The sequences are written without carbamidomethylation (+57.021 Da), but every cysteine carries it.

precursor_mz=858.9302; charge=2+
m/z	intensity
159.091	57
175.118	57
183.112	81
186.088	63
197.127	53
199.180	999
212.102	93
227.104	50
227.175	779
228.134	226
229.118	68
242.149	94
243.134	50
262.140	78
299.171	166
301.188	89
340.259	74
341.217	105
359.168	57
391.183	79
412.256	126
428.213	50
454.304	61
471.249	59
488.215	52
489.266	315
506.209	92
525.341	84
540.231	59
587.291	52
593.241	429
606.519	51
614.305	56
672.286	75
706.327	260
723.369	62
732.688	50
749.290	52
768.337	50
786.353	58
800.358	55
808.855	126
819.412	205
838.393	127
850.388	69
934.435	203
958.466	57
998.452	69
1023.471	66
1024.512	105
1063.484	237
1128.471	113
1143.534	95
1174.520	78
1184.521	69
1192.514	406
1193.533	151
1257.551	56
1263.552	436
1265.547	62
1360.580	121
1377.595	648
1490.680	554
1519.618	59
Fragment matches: 199.180 = a2 | 227.175 = b2 | 1377.595 = y12 | 1490.680 = y13 | 1263.552 = y11 | 593.241 = y5 | 1192.514 = y10 | 706.327 = y6 | 1063.484 = y9 | 228.134 = int IN | 819.412 = y7 | 934.435 = y8 | 299.171 = int INA | 412.256 = int IINA | 1360.580 = y12-17 | 341.217 = int IIN | 506.209 = y4 | 525.341 = b5 | 391.183 = y3 | 262.140 = y2 | 1174.520 = y10-18 | 340.259 = b3 | 229.118 = int DL | 186.088 = int NA | 454.304 = b4 | 428.213 = int INAE
Rank 1: IIINAEEDLLSDEDK (confident)
Mods: none
Monoisotopic mass: 1715.8465 Da
Mass error: -0.4 ppm
Intensity explained: 69%
Backbone bonds with an ion: 12 of 14
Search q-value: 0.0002
From protein: Ferredoxin oxidoreductase gamma subunit (forG1, O67256)
Protein positions: 105-119
Organism: Aquifex aeolicus
Termini: one end was not made by the enzyme

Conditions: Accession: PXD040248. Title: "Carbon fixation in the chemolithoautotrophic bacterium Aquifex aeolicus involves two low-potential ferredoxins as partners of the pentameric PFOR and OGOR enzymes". The sample originates from Aquifex aeolicus. Experimental condition: strain: VF5; material: cells; medium: SME mineral medium with thiosulfate under H2/CO2; time: late exponential phase; extract: total protein extract (5% SDS), S-Trap digestion. Enzymatic digestion was performed using trypsin. The instrument in this experiment was Q Exactive; ions were fragmented by HCD.